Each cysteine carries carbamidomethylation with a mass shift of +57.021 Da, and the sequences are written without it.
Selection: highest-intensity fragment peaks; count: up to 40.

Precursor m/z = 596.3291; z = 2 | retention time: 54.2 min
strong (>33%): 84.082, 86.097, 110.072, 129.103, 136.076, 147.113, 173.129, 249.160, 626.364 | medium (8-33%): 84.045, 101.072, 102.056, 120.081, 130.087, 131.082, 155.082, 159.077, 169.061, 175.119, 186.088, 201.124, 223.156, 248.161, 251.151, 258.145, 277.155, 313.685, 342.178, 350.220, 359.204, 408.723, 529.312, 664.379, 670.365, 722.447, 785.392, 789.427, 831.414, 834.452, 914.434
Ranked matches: {"GQFHTFLLTK": "99%"}
PTMs: none
Molecular formula: C57H86N14O14
Calculated monoisotopic mass: 1190.6448 Da
Error: -1.0 ppm
Intensity explained: 42%
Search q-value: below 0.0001
Protein match: Leukocyte immunoglobulin-like receptor subfamily A member 2 (LILRA2, Q8N149)
Residues: 348-357
Species: Homo sapiens
Ion assignments:
- 147.113: y1
- 248.161: y2
- 722.447: y6
- 186.088: b2
- 831.414: b7
- 129.103: y1-H2O
- 130.087: y1-NH3
- 169.061: b2-NH3
- 84.045: imm(Q-NH3)
- 84.082: imm(K-NH3)
- 86.097: imm(L/I)
- 101.072: imm(Q)
- 110.072: imm(H)
- 120.081: imm(F)
Looks chimeric with: HIVLSGGSTM[Oxidation]YPGLPSR (3+), giving y1 175.119, b2 251.151, b3 350.220, y3 359.204, y5 529.312, y6 626.364, b7 664.379, y7 789.427

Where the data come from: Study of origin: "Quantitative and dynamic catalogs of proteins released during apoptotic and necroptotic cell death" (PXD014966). Sample origin: Homo sapiens. Conditions of this sample: treatment: vehicle (DMSO); time: 7 h; method: label-free. Proteolysis was carried out with trypsin. Fragmented using HCD.